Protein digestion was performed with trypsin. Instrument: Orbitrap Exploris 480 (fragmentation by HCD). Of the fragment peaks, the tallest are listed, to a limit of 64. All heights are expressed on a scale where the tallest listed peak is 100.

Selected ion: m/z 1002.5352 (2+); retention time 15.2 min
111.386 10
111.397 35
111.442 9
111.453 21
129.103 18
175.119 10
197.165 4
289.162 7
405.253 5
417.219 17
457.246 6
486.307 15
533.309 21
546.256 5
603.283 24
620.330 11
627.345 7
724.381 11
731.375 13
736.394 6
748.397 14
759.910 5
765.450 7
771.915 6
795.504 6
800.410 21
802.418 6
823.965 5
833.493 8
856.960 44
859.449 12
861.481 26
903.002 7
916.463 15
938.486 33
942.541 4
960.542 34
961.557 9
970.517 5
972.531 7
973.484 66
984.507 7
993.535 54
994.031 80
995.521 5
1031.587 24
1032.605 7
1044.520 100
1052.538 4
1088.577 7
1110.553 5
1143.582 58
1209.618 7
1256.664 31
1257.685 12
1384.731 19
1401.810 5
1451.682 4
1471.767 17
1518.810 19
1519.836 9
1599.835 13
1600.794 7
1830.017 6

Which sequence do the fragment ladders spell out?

The precursor is at m/z 1002.5352, its charge is 2+, and its neutral mass is 2003.056 Da.

With water plus a proton (19.018) as the starting point, the y ladder from the C-terminus reads:
y1 175.119: +156.101 = R
y(n) 289.162: +114.043 = a mass that would fit N, or G + G
y(n) 417.219: +128.057 = Q
y(n) 546.256: +129.037 = E
y(n) 603.283: +57.027 = G
y(n) 731.375: +128.092 = K
y(n) 802.418: +71.043 = A
y(n) 859.449: +57.031 = G
y(n) 916.463: +57.014 = G
y(n) 973.484: +57.021 = G
y(n) 1044.520: +71.036 = A
y(n) 1143.582: +99.062 = V
y(n) 1256.664: +113.082 = L/I
y(n) 1384.731: +128.067 = Q
y(n) 1471.767: +87.036 = S
y(n) 1599.835: +128.068 = a mass that would fit Q, or A + G
From the last y ion to the intact peptide (MH+): 404.23 = a gap, not read here

Starting from a proton (1.007), the b series reads from the N-terminus:
b(n) 405.253: +404.246 = a gap, not read here
b(n) 533.309: +128.056 = a mass that would fit Q, or A + G
b(n) 620.330: +87.021 = S
b(n) 748.397: +128.067 = Q
b(n) 861.481: +113.084 = L/I
b(n) 960.542: +99.061 = V
b(n) 1031.587: +71.045 = A

Putting the steps together: (404.246 Da)(128.056 Da)SQLVAGGGAKGEQ(114.043 Da)R. This is not a full sequence. Read L as L or I.

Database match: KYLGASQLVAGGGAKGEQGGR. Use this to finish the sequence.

KYL accounts for the 404.246 gap (calc. 404.242).
GA accounts for the 128.056 gap (calc. 128.059).
GG accounts for the 114.043 gap (calc. 114.043).
Whole peptide: calculated 2003.055 Da, measured 2003.056.

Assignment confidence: 0.99
Labelled peaks: y1 +R at 175.119, y3 +GG at 289.162, y4 +Q at 417.219, y5 +E at 546.256, y6 +G at 603.283, y7 +K at 731.375, y8 +A at 802.418, y9 +G at 859.449, y10 +G at 916.463, y11 +G at 973.484, y12 +A at 1044.520, y13 +V at 1143.582, y14 +L at 1256.664, y15 +Q at 1384.731, y16 +S at 1471.767, y16++ at 736.394, y17++ +A at 771.915, y18 +G at 1599.835, y18++ at 800.410, y19++ +L at 856.960, y20++ +Y at 938.486, b3 +KYL at 405.253, b5 +GA at 533.309, b6 +S at 620.330, b7 +Q at 748.397, b8 +L at 861.481, b9 +V at 960.542, b10 +A at 1031.587, b15 at 1401.810, b9-H2O at 942.541, a8 at 833.493, parent-H2O++ at 993.535, parent-NH3++ at 994.031
Likely interfering peptide: KATGKPLVVHLHASQFDR, 2+, precursor 1002.56. Ions: b5 at 486.307, b8 at 795.504, y9 at 1110.553, y10 at 1209.618, y13 at 1518.810